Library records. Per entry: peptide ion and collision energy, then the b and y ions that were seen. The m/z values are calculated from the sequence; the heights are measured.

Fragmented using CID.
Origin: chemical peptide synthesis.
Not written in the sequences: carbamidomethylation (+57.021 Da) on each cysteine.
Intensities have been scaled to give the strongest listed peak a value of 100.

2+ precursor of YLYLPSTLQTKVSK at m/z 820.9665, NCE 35
234.145 1 y2
277.155 11 b2
333.213 1 y3
402.253 1 y7^2
440.218 32 b3
452.777 1 y8^2
461.308 1 y4
496.293 1 y9^2
544.819 10 y10^2
553.302 5 b4
562.356 2 y5
601.361 11 y11^2
650.355 1 b5
682.893 20 y12^2
690.414 3 y6
704.398 1 b12^2
737.387 1 b6
739.435 2 y13^2
747.914 1 b13^2
803.499 7 y7
838.435 1 b7
904.546 2 y8
951.519 1 b8
991.578 3 y9
1079.577 1 b9
1088.631 100 y10
1180.625 1 b10
1201.715 8 y11
1308.720 1 b11
1364.778 4 y12
1407.788 4 b12
1477.862 1 y13
1494.820 1 b13

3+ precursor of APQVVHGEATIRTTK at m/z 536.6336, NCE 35
169.097 3 b2
175.108 1 y3^2
248.160 1 y2
253.158 1 y4^2
297.156 5 b3
316.679 1 b6^2
345.190 1 b7^2
349.208 2 y3
360.224 3 y6^2
395.743 26 y7^2
396.224 26 b4
409.711 5 b8^2
445.230 4 b9^2
460.264 4 y8^2
488.775 24 y9^2
495.293 10 b5
505.309 13 y4
552.296 2 b11^2
557.304 32 y10^2
606.838 58 y11^2
618.393 13 y5
630.346 2 b12^2
632.352 5 b6
656.373 75 y12^2
680.870 2 b13^2
689.373 3 b7
719.441 7 y6
720.402 100 y13^2
731.394 11 b14^2
768.928 14 y14^2
790.478 4 y7
818.416 5 b8
889.453 1 b9
919.521 1 y8
976.542 4 y9
1113.601 1 y10
1212.670 1 y11

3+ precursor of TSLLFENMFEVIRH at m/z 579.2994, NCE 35
189.087 3 b2
213.135 1 y3^2
262.669 1 y4^2
302.171 6 b3
312.178 2 y2
327.190 1 y5^2
400.724 1 y6^2
415.255 6 b4
425.262 2 y3
466.245 2 y7^2
523.266 3 y8^2
524.330 4 y4
562.324 6 b5
587.787 3 y9^2
653.373 3 y5
661.322 92 y10^2
691.366 1 b6
717.864 100 y11^2
774.406 90 y12^2
790.911 2 b13^2
800.441 2 y6
805.409 1 b7
817.922 10 y13^2
931.482 1 y7
936.450 1 b8
1045.525 1 y8
1083.518 1 b9
1212.561 1 b10
1311.629 1 b11
1321.636 1 y10